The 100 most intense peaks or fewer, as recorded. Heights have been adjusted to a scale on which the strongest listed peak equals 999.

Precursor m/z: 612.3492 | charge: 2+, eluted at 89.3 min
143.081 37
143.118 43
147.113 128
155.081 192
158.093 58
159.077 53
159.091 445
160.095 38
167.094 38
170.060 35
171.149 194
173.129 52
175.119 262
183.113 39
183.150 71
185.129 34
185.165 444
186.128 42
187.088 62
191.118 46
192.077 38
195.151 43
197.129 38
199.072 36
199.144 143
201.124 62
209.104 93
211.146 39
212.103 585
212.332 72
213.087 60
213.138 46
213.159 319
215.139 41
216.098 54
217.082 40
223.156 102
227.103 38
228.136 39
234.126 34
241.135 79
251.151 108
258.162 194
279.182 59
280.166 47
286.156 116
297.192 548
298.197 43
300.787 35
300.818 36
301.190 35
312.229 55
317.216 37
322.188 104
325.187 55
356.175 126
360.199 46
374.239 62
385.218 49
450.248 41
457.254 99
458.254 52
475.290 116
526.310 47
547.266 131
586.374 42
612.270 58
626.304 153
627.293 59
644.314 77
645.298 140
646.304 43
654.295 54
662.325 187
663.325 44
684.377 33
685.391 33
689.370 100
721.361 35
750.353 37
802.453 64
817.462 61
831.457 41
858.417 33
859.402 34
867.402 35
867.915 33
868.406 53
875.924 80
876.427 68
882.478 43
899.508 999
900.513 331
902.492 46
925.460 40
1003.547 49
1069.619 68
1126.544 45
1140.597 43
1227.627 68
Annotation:
y1 175.119
y4 526.310
y5 689.370
y6 802.453
y7 899.508
y9 1069.619
b2 155.081
b3 212.103
b4 325.187
y1-NH3 158.093
y7-NH3 882.478
a4 297.192
a4 isotope 298.197
y7 isotope 900.513
Rank 1: GPGLPLYTLHR
ID confidence: almost certain
Chemical formula: C57H90N16O14 | Monoisotopic mass: 1222.6822 Da | Precursor error: +1.3 ppm | Explained intensity: 34% | Protein match: Dipeptidyl peptidase 4 (Dpp4, P14740) | Residues: 475-485 | Measured neutral mass: 1222.684 Da | Stretches of unproven order: G1-P2, T8-H10
Probable co-eluting peptide: IVVVWVGTNNHSHTAEQVTGGIK (4+, m/z 612.33): y1 147.113, b2 213.159, b3 312.229, y3 317.216, y4 374.239, y5 475.290, y8 831.457, y9 902.492, y10 1003.547, y11 1140.597, y12 1227.627

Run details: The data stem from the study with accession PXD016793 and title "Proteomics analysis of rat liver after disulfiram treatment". The sample under study is from Rattus norvegicus. Peptides were produced with trypsin as the protease. MS instrument: Q Exactive | fragmentation: HCD.